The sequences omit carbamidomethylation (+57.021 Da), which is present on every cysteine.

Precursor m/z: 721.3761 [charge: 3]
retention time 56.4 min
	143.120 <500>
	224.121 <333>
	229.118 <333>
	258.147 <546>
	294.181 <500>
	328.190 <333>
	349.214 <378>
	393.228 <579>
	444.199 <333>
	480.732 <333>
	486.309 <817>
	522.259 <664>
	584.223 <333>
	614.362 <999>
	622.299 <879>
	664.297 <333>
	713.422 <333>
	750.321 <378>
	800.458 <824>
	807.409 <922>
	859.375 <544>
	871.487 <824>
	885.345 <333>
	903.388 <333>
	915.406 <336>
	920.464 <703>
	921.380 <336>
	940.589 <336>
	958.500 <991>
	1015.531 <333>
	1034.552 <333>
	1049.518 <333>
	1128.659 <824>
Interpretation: AVSASDTGTMLGLSASVQPLTR (strong)
Elemental formula: C90H156N26O33S
Calculated monoisotopic mass: 2161.1049 Da
Error: +0.7 ppm
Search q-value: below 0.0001
Precursor neutral mass: 2161.106 Da
Order not shown by the fragments: A1-S3, A4-M10, G12-S14, P19-R22
Fragment ions:
m/z 486.309: y4+
m/z 614.362: y5+
m/z 713.422: y6+
m/z 800.458: y7+
m/z 871.487: y8+
m/z 1128.659: y11+
m/z 258.147: b3+
m/z 921.380: b10+
m/z 903.388: b10-H2O+
m/z 143.120: a2+

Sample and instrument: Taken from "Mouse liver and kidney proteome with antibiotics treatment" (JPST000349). The sample is from Mus musculus. Liver and kidney membrane fractions (crude and plasma membrane), digested and analysed on a TripleTOF 5600 in information-dependent acquisition mode. The peptides come from proteins digested with trypsin. These spectra were measured on TripleTOF 5600.